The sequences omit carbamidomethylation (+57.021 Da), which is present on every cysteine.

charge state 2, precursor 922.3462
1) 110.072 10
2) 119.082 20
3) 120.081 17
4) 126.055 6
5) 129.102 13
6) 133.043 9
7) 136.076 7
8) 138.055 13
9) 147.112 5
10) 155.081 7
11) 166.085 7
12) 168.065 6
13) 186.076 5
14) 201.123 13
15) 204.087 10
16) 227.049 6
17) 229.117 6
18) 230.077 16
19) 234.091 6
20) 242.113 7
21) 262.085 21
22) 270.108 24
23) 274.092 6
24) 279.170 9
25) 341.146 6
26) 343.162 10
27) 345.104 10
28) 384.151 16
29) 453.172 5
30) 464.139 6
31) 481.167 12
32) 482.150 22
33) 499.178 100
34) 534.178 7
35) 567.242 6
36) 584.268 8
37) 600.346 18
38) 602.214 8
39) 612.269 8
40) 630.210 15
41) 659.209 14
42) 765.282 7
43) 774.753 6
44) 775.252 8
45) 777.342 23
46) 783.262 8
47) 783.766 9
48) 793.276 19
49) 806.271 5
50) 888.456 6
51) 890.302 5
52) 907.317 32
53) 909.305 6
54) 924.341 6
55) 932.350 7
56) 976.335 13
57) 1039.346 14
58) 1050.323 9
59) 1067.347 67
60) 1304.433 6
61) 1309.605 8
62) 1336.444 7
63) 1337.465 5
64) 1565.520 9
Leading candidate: TCACHYNCPGDNDIF (99%)
PTMs: only the fixed ones
Elemental formula: C75H106N22O27S3
Theoretical neutral mass: 1842.6760 Da
Matched intensity: 61%
Bonds covered: 8 of 14
Protein: CCN family member 2 (CCN2, P29279)
Protein's organism: Homo sapiens
Neutral mass: 1842.678 Da
Residues whose order the peaks leave open: T1-C2, A3-H5, P9-D11, N12-D13
Peak labels: 110.072: Imm-H; 120.081: Imm-F; 133.043: Imm-C(cam); 136.076: Imm-Y; 166.085: y1; 234.091: a2; 262.085: b2; 270.108: PGD internal; 279.170: y2; 343.162: NDI internal; 345.104: DND internal; 384.151: PGDN internal; 499.178: PGDND internal; 534.178: b8++; 602.214: b10-H2O++; 630.210: b5; 765.282: a6; 774.753: b13-NH3++; 775.252: b13-NH3++ M+1; 777.342: y7; 783.262: b13++; 783.766: b13++ M+1; 793.276: b6; 907.317: b7; 1039.346: a8; 1050.323: b8-NH3; 1067.347: b8; 1336.444: b11; 1565.520: b13

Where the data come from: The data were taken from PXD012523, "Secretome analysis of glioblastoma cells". organism=Homo sapiens. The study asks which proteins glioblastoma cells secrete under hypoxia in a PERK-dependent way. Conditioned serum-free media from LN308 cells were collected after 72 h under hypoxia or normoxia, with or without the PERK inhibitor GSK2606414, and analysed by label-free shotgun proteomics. The protease used was trypsin. Tandem mass spectra were obtained on Q Exactive by means of HCD fragmentation.